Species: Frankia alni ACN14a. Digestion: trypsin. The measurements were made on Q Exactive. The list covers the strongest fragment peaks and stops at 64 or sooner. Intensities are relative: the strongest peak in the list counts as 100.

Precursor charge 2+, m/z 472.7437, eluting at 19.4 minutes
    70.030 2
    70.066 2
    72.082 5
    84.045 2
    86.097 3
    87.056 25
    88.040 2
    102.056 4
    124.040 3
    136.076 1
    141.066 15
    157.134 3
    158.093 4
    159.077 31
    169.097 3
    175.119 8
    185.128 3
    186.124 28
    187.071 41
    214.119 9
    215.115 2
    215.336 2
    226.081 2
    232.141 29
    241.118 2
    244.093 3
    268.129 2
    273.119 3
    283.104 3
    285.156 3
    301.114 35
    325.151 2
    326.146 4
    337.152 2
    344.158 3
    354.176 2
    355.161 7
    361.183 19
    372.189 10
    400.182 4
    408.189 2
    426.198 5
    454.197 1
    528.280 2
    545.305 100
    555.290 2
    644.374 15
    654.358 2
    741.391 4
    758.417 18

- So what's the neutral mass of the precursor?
  That works out to 943.473 Da: (m/z − 1.00728) × 2.

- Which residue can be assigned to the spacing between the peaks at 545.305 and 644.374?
  A difference of 99.069 is observed; it matches valine (V), residue mass 99.068.

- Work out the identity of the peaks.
  immonium V (72.082), immonium E-H2O (84.045), immonium L/I (86.097), immonium N (87.056), immonium E (102.056), internal AI-CO (157.134), y1-NH3 (158.093), a2 (159.077), y1 (175.119), internal AI (185.128), internal NV-CO (186.124), b2 (187.071), internal NV (214.119), y2-NH3 (215.115), internal EN-H2O (226.081), y2 (232.141), internal EN (244.093), a3 (273.119), b3-H2O (283.104), internal NVA (285.156), b3 (301.114), y3-NH3 (344.158), y3 (361.183), a4 (372.189), b4 (400.182), b5-NH3 (454.197), y5-NH3 (528.280), y5 (545.305), y6 (644.374), y7-NH3 (741.391), y7 (758.417)

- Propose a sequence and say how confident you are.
  1. GENVAIEGR (99%)

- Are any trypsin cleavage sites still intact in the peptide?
  No.